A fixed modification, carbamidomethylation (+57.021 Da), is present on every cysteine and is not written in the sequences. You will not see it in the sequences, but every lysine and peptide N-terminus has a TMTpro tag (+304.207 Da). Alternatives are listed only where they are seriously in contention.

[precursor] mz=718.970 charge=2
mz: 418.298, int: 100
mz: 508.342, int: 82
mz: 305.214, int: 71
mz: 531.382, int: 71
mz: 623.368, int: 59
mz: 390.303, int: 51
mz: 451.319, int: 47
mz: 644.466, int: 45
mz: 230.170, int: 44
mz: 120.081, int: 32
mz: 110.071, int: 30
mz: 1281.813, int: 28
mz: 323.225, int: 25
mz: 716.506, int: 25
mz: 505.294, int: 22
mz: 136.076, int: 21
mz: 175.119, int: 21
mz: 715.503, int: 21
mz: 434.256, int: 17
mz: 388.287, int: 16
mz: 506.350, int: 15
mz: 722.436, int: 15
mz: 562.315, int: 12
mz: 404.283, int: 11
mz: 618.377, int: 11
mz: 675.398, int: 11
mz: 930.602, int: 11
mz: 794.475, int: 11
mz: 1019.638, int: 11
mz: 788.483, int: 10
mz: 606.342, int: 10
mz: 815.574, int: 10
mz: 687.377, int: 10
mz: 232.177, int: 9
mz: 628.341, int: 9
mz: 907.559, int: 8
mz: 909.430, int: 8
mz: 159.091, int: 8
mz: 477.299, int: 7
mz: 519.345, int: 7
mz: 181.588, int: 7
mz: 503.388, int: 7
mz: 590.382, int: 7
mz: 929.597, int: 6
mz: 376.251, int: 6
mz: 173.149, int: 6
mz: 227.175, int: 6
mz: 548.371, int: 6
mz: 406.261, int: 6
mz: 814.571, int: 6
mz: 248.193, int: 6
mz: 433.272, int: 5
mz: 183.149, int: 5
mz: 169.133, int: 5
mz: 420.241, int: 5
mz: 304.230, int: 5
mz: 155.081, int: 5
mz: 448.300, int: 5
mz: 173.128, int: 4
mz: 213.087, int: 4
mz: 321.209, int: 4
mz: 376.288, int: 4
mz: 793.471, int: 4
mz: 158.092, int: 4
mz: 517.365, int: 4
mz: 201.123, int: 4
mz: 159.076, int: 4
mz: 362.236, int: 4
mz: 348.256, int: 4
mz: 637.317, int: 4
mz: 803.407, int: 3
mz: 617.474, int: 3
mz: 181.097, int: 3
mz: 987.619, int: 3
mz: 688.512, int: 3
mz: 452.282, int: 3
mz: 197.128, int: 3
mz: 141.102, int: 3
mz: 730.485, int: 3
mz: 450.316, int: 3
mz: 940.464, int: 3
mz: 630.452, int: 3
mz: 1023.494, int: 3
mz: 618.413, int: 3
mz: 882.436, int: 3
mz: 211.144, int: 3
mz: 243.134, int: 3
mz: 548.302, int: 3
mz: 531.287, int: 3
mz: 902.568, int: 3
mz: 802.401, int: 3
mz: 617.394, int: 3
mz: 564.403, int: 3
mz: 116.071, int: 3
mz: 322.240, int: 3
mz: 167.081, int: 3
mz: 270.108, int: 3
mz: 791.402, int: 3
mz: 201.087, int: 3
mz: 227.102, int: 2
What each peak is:
- y1 +K, 451.319
- y2 +G, 508.342
- y3 +N[Deamidated], 623.368
- y4 +V, 722.436
- y5 +A, 793.471
- y7 +LL, 1019.638
- b1 +I, 418.298
- b2 +L, 531.382
- b3 +L, 644.466
- b4 +A, 715.503
- b5 +V, 814.571
- b6 +N[Deamidated], 929.597
- y3-NH3, 606.342
- a1, 390.303
- a2, 503.388
- internal LL, 227.175
- tag ion, 305.214
Peptide call: ILLAVN[Deamidated]GK (confidence 50%) or IILAVN[Deamidated]GK (confidence 50%)
These differ only by I and L, which have the same mass.

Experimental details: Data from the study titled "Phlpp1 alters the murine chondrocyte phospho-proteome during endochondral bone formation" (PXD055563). The sample was taken from Mus musculus. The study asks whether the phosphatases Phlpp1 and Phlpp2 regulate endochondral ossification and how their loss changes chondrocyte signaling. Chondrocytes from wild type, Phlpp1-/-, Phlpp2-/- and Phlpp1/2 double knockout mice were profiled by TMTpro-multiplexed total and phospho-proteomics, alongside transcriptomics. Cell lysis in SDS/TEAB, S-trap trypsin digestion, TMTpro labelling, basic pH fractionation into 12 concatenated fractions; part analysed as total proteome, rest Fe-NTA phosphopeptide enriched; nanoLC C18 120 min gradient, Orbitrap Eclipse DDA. Experimental condition: material: chondrocytes; extract: total protein (unenriched); fraction: 07. Cleaved with trypsin.